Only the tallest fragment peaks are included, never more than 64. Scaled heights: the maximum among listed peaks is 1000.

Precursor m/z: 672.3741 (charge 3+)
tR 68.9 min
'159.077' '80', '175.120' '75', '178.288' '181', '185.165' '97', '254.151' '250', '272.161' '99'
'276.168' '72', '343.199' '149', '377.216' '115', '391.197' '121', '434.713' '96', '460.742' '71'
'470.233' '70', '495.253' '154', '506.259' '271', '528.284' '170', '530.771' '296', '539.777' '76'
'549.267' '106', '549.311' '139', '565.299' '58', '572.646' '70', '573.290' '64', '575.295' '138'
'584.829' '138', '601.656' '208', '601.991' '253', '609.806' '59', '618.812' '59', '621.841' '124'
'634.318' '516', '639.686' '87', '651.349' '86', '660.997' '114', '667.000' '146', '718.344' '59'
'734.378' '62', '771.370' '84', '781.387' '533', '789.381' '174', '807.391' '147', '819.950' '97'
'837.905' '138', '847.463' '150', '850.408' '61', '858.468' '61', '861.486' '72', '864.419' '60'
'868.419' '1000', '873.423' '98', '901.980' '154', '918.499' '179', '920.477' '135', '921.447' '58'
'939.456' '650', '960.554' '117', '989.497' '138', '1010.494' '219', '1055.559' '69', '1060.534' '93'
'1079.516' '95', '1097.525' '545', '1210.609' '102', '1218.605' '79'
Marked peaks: {"185.165": "a2", "528.284": "y9^2+", "549.311": "b10^2+", "572.646": "y15^3+", "584.829": "b11^2+", "601.656": "y16^3+", "601.991": "y16^3+ iso1", "651.349": "b6", "734.378": "y6", "819.950": "b15^2+", "847.463": "y7", "858.468": "y15^2+", "861.486": "b8", "901.980": "y16^2+", "918.499": "y8", "960.554": "b9", "1055.559": "y9"}
Rank 1: VLSHDVPLVHAIVEEMVK (0.99)
Modified residues: none
Elemental formula: C91H151N23O26S
Precursor mass error: +4.1 ppm
Intensity explained: 21%
Cleavages seen: 9 of 17
Protein: Fructoselysine 6-phosphate deglycase (frlB, P0AC00)
Position in protein: 24-41
Order not fixed by the main ion series: V1-L2, H4-V6, P7-L8, V13-E15, M16-K18
Another precursor seems to contribute: ASLATESFISAASFQETTR, 3+, precursor 673.00. Ions: b2 159.077, y1 175.120, b3 272.161, y2 276.168, b4 343.199, y3 377.216, y4 506.259, b6 573.290, y5 634.318, y6 781.387, b8 807.391, y7 868.419, b9 920.477, y8 939.456, y9 1010.494, y10 1097.525, y11 1210.609

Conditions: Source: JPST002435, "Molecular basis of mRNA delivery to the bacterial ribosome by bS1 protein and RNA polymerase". Species of origin: Escherichia coli. Experimental condition: fraction: peptide SEC fraction 8. Digest: trypsin. Mass spectrometer Orbitrap Fusion Lumos, fragmentation HCD.